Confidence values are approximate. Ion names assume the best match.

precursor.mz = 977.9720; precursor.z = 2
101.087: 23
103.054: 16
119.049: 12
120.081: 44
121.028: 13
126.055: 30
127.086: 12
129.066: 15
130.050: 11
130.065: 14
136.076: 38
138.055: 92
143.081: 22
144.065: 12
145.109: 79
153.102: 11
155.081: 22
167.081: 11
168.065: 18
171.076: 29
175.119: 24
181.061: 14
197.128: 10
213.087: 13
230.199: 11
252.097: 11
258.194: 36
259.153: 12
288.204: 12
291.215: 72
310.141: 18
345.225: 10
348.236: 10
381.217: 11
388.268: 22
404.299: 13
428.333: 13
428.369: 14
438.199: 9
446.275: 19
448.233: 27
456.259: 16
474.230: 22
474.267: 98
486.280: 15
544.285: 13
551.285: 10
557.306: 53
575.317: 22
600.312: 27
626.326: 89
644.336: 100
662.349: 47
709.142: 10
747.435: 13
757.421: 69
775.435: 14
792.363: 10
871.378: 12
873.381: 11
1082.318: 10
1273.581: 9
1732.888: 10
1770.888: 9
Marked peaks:
m/z 175.119: y1
m/z 288.204: y2
m/z 448.233: y3
m/z 871.378: y6
m/z 258.194: b1
m/z 345.225: b2
m/z 474.267: b3
m/z 575.317: b4
m/z 662.349: b5
m/z 775.435: b6
m/z 456.259: b3-H2O
m/z 557.306: b4-H2O
m/z 644.336: b5-H2O
m/z 757.421: b6-H2O
m/z 230.199: a1
m/z 446.275: a3
m/z 747.435: a6
m/z 310.141: internal PPD
m/z 136.076: imm Y
m/z 145.109: tag ion
Sequences that fit: {"(+144.10)-ISETSLPPDMYEC(+57.02)LR": "99%"}
Modifications: an iTRAQ 4-plex tag on the N-terminus and carbamidomethylation on C13
Chemical formula: C81[13C]3H135N20[15N]O28S2
Protein's organism: Homo sapiens
Precursor neutral mass: 1953.929 Da
Order not fixed by the main ion series: P7-D9, M10-E12

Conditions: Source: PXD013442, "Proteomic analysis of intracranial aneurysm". The analysed material came from Homo sapiens. Experimental condition: material: brain vessel tissue; groups in itraq mix: control and three intracranial aneurysm subgroups (pooled). The sample was digested using trypsin. MS/MS on LTQ Orbitrap, fragmentation by HCD.